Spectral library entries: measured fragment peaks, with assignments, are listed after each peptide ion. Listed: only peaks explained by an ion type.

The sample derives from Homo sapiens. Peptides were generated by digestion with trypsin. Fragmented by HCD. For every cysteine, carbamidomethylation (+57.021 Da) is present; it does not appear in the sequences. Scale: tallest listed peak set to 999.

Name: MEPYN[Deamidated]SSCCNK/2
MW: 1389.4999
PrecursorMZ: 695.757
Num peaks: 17
104.053 248 imm(M)
129.102 423 y1-H2O
130.086 135 y1-NH3
133.043 149 imm(C(cam))
136.076 174 imm(Y)
147.113 196 y1
233.095 603 a2
261.090 339 b2
261.155 209 y2
376.151 252 internal PYN[Deamidated]
565.719 856 y9²⁺
581.216 138 y4
668.248 224 y5
755.279 512 y6
870.307 999 y7
1033.370 619 y8
1130.420 594 y9
Match confidence: secure, 99%

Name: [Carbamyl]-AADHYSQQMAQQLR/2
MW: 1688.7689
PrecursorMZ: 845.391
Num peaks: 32
136.076 47 imm(Y)
159.076 45 internal AD-CO
175.119 276 y1
186.087 46 b2
187.071 45 internal AD
225.098 155 internal DH-CO
253.093 163 internal DH
273.135 119 internal HY-CO
288.203 253 y2
301.129 128 internal HY
324.131 124 internal ADH
410.178 281 a4
416.157 54 internal DHY
416.262 82 y3
438.173 433 b4
544.320 116 y4
573.241 85 a5
601.236 126 b5
615.357 150 y5
686.831 60 y11-NH3²⁺
688.263 66 b6
695.339 137 y11²⁺
746.397 234 y6
836.884 74 parent-NH3²⁺
857.435 56 y7-NH3
874.456 226 y7
985.489 78 y8-NH3
1002.514 277 y8
1072.523 83 y9-NH3
1089.547 999 y9
1235.585 74 y10-NH3
1252.610 680 y10
Match confidence: secure, 99%

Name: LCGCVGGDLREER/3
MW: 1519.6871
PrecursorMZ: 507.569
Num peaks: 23
102.055 40 imm(E)
112.087 32 imm(R-NH3)
133.043 88 imm(C(cam))
158.092 32 y1-NH3
175.119 242 y1
218.059 130 internal CG
246.126 72 a2
274.121 108 b2
286.148 25 y2-H2O
304.161 189 y2
351.697 524 y5²⁺
378.089 63 internal CGC
433.203 28 y3
466.232 186 y8²⁺
469.874 49 y12³⁺
515.766 149 y9²⁺
595.782 128 y10²⁺
624.292 999 y11²⁺
685.364 28 y5-NH3
695.795 47 y12-NH3²⁺
702.389 49 y5
704.307 536 y12²⁺
914.430 77 y8-NH3
Match confidence: secure, 99%

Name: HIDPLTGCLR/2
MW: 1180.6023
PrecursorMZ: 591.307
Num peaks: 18
110.072 730 imm(H)
133.043 31 imm(C(cam))
175.119 161 y1
183.149 27 internal PL-CO
211.144 24 internal PL
215.139 22 internal LT
223.155 738 a2
251.150 362 b2
288.202 70 y2
348.166 205 b3-H2O
366.177 185 b3
408.723 20 y7²⁺
505.255 32 y4
606.301 58 y5
799.413 30 y7-NH3
816.439 999 y7
931.466 519 y8
1044.548 128 y9
Match confidence: secure, 99%

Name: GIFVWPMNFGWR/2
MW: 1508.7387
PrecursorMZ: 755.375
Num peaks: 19
120.081 915 imm(F)
143.118 185 a2
159.091 243 imm(W)
171.113 179 b2
175.119 222 y1
219.149 179 internal FV-CO
244.108 52 internal GW
247.144 57 internal FV
318.181 612 b3
389.255 67 a4
417.249 79 b4
454.215 138 y7²⁺
679.331 74 y5
810.379 61 y6
890.400 51 y7-NH3
907.424 999 y7
927.457 71 b8-H2O
1093.503 404 y8
1192.570 77 y9
Match confidence: secure, 99%